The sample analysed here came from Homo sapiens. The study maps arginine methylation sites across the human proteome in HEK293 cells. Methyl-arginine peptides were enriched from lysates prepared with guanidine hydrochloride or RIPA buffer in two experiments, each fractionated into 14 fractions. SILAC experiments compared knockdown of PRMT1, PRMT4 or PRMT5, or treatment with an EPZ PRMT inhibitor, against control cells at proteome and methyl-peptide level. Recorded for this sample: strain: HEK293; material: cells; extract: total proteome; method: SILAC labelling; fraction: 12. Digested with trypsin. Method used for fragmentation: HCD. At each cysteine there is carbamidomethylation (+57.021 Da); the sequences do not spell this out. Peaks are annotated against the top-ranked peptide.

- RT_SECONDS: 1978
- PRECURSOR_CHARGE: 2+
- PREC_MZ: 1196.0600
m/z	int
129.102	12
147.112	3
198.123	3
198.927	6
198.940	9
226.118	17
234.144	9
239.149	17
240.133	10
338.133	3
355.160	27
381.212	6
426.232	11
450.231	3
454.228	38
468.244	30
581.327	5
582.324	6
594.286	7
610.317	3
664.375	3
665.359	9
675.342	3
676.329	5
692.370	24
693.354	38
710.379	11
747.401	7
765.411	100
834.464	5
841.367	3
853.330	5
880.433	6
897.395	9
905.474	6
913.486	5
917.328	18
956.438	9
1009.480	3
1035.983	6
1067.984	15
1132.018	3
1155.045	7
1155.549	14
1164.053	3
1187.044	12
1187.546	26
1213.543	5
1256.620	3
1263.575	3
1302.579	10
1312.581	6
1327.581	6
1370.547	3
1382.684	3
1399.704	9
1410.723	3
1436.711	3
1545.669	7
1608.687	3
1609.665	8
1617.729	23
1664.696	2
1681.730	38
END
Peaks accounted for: 129.102 y1-H2O, 147.112 y1, 198.123 internal PQ-CO, 226.118 internal PQ, 234.144 y2, 239.149 b2-H2O, 240.133 b2-NH3, 355.160 internal PQE, 381.212 y3, 450.231 y4-H2O, 454.228 internal PQEV, 468.244 y4, 581.327 y5, 594.286 b5-NH3, 692.370 b6-H2O, 693.354 b6-NH3, 710.379 b6, 747.401 y7-H2O, 765.411 y7, 841.367 y15++, 880.433 y8, 1009.480 y9, 1035.983 y19-CH4SO++, 1067.984 y19++, 1132.018 y20++, 1164.053 parent-CH4SO++, 1187.044 parent-H2O++, 1187.546 parent-NH3++, 1213.543 y11, 1263.575 y12-CH4SO, 1327.581 y12, 1608.687 b14-H2O, 1609.665 b14-NH3, 1617.729 y15-CH4SO, 1664.696 y15-NH3, 1681.730 y15
ID: QKPQEVPQENGM[+15.9949]EDPSISFSK, almost certain
Modified residues: oxidation on M12
Molecular formula: C101H159N27O38S
Theoretical neutral mass: 2390.1060 Da
Mass error: -0.2 ppm
Share of listed intensity explained: 75%
Cleavages seen: 13 of 20
Source protein: Nucleolar protein 56 (NOP56, O00567)
Residues: 485-505
Precursor neutral mass: 2390.105 Da
Stretches of unproven order: P3-V6, P7-E9, G11-M12, P15-S16